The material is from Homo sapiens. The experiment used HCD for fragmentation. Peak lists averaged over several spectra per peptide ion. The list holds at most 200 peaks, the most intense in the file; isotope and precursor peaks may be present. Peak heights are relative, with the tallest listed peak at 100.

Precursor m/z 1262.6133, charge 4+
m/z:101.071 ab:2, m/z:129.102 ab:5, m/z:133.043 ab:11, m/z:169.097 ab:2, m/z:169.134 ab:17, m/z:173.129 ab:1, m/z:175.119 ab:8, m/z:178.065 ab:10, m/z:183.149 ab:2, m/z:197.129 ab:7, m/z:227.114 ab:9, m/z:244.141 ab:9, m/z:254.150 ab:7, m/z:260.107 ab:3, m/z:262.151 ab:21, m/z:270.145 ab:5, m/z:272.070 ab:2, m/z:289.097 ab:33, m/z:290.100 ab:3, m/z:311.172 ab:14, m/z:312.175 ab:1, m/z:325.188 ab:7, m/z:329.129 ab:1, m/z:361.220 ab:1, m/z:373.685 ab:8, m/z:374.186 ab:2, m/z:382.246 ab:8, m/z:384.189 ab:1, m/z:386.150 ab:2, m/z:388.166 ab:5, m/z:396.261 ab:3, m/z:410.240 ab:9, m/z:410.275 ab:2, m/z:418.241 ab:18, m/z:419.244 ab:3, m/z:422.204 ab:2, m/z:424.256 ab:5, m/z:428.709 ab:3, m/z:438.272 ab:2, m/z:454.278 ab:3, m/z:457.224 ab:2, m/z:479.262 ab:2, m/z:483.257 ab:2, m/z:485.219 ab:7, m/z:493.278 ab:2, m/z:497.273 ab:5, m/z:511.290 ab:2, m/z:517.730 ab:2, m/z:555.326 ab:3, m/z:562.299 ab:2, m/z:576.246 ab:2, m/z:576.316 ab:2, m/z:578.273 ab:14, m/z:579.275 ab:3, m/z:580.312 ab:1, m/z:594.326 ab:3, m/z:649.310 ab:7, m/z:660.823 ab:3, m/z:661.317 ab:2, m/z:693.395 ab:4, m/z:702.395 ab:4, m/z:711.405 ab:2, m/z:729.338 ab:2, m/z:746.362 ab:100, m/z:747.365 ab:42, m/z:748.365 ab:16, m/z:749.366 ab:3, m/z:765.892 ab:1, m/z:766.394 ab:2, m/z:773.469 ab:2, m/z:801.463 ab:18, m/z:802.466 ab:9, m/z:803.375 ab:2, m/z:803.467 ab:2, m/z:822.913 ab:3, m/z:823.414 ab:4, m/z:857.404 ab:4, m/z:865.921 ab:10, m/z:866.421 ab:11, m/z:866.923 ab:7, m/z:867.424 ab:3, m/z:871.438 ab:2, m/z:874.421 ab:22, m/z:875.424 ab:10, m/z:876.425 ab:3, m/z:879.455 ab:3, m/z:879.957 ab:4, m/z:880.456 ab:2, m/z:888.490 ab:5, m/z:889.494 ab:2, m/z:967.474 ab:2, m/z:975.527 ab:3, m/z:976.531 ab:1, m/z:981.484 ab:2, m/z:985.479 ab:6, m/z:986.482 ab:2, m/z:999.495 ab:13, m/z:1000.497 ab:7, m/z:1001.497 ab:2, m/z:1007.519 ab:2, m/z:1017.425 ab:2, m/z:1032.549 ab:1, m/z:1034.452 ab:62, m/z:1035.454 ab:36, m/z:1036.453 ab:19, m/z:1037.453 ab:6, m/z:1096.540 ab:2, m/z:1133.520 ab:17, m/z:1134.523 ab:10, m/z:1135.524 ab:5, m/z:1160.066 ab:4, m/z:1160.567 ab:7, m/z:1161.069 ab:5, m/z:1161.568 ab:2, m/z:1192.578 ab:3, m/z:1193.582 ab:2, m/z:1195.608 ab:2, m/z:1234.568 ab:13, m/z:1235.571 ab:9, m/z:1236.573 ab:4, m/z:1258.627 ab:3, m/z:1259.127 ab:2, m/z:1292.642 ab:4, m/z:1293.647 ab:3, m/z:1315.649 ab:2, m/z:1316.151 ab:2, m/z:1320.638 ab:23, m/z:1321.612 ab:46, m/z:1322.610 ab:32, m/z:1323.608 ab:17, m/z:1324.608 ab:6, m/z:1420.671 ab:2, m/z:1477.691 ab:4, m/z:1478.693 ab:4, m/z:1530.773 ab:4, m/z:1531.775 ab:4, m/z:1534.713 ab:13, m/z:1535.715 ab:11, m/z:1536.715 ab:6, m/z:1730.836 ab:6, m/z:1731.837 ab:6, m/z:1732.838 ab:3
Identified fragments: y1 +R at 175.119, y2 +S at 262.151, y3 +V at 361.220, y4 +G at 418.241, y5 +C(+57.02) at 578.273, y6 +A at 649.310, y7 +P at 746.362, y7++ at 373.685, y8 +Q at 874.421, y9 +C(+57.02) at 1034.452, y9++ at 517.730, y10 +V at 1133.520, y11 +T at 1234.568, y12 +S at 1321.612, y13 +V at 1420.671, y14 +G at 1477.691, y15 +G at 1534.713, y17 +PV at 1730.836, y17++ at 865.921, b2 +SR at 244.141, b4 +PL at 454.278, b5 +T at 555.326, b6 +F at 702.395, b7 +V at 801.463, b8 +S at 888.490, b9 +S at 975.527, b10 +G at 1032.549, b11 +C(+57.02) at 1192.578, b12 +Q at 1320.638, b12++ at 660.823, b14 +PL at 1530.773, b14++ at 765.892, b16++ +GG at 822.913, b17++ +I at 879.455, b22++ at 1160.066, y7-NH3 at 729.338, y8-H2O++ at 428.709, y9-NH3 at 1017.425, b2-NH3 at 227.114, b9-H2O++ at 479.262, a7 at 773.469, a12 at 1292.642, PA internal at 169.097, PV-CO internal at 169.134, PV internal at 197.129, PVG internal at 254.150, VC(+57.02) internal at 260.107, C(+57.02)Q internal at 289.097, PVGG internal at 311.172, QPV internal at 325.188, PAC(+57.02) internal at 329.129, C(+57.02)QP internal at 386.150, VC(+57.02)Q internal at 388.166, PVGGV internal at 410.240, PVGGI internal at 424.256, PLGGI internal at 438.272, VC(+57.02)QP internal at 485.219, PVGGVS internal at 497.273, PVGGIS internal at 511.290, immonium Q at 101.071, immonium C(cam) at 133.043, C(+57.02)Q internal iso1 at 290.100, PVGG internal iso1 at 312.175, y7++ iso1 at 374.186, y4 iso1 at 419.244, y5 iso1 at 579.275, b12++ iso1 at 661.317, y7 iso1 at 747.365, y7 iso2 at 748.365, y7 iso3 at 749.366, b14++ iso1 at 766.394, b7 iso1 at 802.466, b7 iso2 at 803.467, b16++ iso1 at 823.414, y17++ iso1 at 866.421, y17++ iso2 at 866.923, y17++ iso3 at 867.424, y8 iso1 at 875.424, y8 iso2 at 876.425, b17++ iso1 at 879.957, b17++ iso2 at 880.456, b8 iso1 at 889.494, b9 iso1 at 976.531, y9 iso1 at 1035.454, y9 iso2 at 1036.453, y9 iso3 at 1037.453, y10 iso1 at 1134.523, y10 iso2 at 1135.524, b22++ iso1 at 1160.567, b22++ iso2 at 1161.069, b22++ iso3 at 1161.568, b11 iso1 at 1193.582, y11 iso1 at 1235.571, y11 iso2 at 1236.573, a12 iso1 at 1293.647, y12 iso1 at 1322.610, y12 iso2 at 1323.608, y12 iso3 at 1324.608, y14 iso1 at 1478.693, b14 iso1 at 1531.775, y15 iso1 at 1535.715, y15 iso2 at 1536.715, y17 iso1 at 1731.837, y17 iso2 at 1732.838
Rank 1: SRPLTFVSSGC(+57.02)QPLGGISSVC(+57.02)QPVGGISTVC(+57.02)QPVGGVSTVC(+57.02)QPAC(+57.02)GVSR
Est. probability: 99%
Also possible: none
Calculated mass: 5046.4242 Da
Matched intensity: 89%
Cleavages seen: 30 of 48
From protein: Keratin-associated protein 11-1 (KRTAP11-1, Q8IUC1)
Position in protein: 101-149
Taxon: Homo sapiens